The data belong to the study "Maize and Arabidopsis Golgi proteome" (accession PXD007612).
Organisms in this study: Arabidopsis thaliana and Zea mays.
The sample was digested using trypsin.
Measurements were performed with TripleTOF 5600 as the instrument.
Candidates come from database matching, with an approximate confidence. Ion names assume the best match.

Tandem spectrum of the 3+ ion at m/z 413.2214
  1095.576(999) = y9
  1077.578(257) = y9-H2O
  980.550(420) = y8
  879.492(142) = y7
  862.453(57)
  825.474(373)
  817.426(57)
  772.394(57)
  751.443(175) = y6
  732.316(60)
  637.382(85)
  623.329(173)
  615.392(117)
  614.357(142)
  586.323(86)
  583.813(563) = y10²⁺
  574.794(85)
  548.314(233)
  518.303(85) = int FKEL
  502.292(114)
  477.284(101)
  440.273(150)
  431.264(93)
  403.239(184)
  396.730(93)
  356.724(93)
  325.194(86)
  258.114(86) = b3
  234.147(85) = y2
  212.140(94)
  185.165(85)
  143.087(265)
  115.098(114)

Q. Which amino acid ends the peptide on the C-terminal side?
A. Lysine, K.

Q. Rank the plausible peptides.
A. AADTQFKELSK
Reliability: 99%
Alternatives: none